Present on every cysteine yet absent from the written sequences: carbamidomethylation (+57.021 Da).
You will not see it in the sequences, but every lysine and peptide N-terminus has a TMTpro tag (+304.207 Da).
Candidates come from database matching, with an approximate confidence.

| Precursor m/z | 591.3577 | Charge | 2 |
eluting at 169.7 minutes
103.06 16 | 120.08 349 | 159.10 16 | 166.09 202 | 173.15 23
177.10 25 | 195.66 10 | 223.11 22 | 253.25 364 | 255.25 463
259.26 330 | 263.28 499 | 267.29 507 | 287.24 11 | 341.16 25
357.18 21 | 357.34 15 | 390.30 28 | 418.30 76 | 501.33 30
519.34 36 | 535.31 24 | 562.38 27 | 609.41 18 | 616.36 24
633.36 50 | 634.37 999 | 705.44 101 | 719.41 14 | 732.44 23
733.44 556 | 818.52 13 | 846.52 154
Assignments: 120.08 immonium F | 166.09 y1 | 223.11 y2 | 390.30 a1 | 418.30 b1 | 501.33 b2-H2O | 519.34 b2 | 616.36 b3-H2O | 634.37 b3 | 705.44 a4 | 733.44 b4 | 818.52 a5 | 846.52 b5
Top candidate: ITDVIIGF, probability 0.99
Mods: only the fixed ones | Theoretical neutral mass: 1180.7028 Da | Explained intensity: 51% | Cleavages seen: 7 of 7

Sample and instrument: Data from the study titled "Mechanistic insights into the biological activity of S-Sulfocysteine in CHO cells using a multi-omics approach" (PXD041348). The material is from Cricetulus griseus. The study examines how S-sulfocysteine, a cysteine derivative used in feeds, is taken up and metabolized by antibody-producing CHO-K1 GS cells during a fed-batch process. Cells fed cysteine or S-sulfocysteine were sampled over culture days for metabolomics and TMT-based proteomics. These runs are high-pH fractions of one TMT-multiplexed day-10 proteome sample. The sample: run type: fraction series; strain: CHO-K1 GS; material: cells; extract: tryptic peptides, high pH reversed-phase fraction; fraction: fraction 3. Proteins were cut into peptides with trypsin. Recorded on timsTOF Pro.